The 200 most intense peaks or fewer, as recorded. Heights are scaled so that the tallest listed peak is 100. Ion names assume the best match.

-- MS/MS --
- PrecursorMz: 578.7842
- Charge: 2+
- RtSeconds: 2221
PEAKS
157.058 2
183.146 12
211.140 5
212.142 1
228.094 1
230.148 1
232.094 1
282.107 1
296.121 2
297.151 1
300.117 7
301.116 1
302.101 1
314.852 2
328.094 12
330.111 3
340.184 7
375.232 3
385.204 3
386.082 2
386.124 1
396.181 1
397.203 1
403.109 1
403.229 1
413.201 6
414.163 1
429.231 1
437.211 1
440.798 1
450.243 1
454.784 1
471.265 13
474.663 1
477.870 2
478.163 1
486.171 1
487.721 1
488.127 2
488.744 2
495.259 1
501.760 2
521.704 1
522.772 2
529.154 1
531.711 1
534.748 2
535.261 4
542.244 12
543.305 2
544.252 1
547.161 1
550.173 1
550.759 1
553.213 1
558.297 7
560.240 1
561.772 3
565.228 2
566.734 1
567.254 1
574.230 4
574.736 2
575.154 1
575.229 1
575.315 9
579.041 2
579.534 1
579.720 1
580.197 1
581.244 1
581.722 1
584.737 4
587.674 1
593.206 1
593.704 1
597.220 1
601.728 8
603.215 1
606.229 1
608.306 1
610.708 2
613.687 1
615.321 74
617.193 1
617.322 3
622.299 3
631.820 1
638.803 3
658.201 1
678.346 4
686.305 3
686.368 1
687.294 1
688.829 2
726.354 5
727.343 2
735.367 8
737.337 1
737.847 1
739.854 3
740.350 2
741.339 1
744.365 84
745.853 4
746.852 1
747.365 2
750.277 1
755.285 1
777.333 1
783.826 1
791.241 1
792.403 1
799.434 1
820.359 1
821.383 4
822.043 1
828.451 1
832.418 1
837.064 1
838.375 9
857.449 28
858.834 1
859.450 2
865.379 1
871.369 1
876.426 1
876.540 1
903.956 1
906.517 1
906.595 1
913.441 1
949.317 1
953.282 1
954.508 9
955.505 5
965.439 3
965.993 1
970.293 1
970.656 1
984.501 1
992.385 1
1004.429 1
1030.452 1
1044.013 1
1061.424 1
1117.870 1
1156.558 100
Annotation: p at 1156.558, y7 at 744.365, y6 at 615.321, y8 at 857.449, y4 at 471.265, b5 at 542.244, y9 at 954.508, y5 at 558.297, b3 at 300.117, int PLE at 340.184, b4 at 413.201, y9 13C at 955.505, y7-H2O at 726.354, y10++ at 535.261, b10-NH3 at 965.439, b7 at 686.305, a4 at 385.204, y7-NH3 at 727.343, b3-H2O at 282.107, b6-H2O at 581.244, y8++ at 429.231
Proposed sequence: SDPLEGSPQAR [confident]
Modified residues: none
Intensity explained: 64%
Cleavages seen: 7 of 10
Taxon: Cuniculiplasma divulgatum
Residues whose order the peaks leave open: P8-R11

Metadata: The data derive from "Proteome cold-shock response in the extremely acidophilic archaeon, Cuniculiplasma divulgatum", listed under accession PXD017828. Derived from Cuniculiplasma divulgatum. Enzymatic digestion was performed using trypsin.